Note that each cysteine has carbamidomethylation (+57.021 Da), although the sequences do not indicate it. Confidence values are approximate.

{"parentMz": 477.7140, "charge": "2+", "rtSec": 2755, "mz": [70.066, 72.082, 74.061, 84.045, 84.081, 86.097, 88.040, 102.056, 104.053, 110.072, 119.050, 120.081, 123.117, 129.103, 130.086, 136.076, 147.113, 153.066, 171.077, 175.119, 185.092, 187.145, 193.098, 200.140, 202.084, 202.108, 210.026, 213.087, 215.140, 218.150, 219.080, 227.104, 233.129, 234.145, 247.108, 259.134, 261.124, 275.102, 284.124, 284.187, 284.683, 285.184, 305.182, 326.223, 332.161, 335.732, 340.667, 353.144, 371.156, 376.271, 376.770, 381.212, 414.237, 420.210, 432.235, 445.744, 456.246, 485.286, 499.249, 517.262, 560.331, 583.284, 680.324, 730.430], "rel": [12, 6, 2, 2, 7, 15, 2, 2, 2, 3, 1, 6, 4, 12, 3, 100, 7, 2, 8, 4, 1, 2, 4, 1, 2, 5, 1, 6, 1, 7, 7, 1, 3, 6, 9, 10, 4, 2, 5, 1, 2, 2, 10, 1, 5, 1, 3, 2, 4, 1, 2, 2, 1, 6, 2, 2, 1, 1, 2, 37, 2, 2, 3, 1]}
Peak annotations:
70.07 → Imm-P
84.05 → a1
84.08 → Imm-K-NH3
88.04 → Imm-D
129.10 → y1-H2O
130.09 → y1-NH3
136.08 → Imm-Y
147.11 → y1
185.09 → PD-CO internal
213.09 → PD internal
233.13 → YP-CO internal
234.15 → y2
247.11 → a2
259.13 → y5^2
261.12 → YP internal
275.10 → b2
284.12 → PDA internal
305.18 → y3
340.67 → y6^2
371.16 → PDAS internal
420.21 → y4
499.25 → y5-H2O
517.26 → y5
680.32 → y6
Peptide call: [Gln->pyro-Glu]-QYYPDASK (0.99)
Modifications: cyclisation to pyroglutamate on the N-terminus; Theoretical neutral mass: 953.4131 Da; Intensity explained: 68%; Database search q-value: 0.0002; Measured neutral mass: 953.413 Da; Order taken from the database: Q1-Y2

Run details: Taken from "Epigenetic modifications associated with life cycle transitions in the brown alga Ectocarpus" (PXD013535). The specimen is from Ectocarpus siliculosus. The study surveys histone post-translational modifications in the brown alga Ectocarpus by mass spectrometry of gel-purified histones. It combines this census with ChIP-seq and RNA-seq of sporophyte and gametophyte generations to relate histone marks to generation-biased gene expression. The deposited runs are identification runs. Sample details: strain: Ec32; material: histones from isolated nuclei; extract: acid-extracted histones, SDS-PAGE gel band, protease digest. Enzyme: trypsin. How were the spectra acquired? On Q Exactive HF-X, using HCD.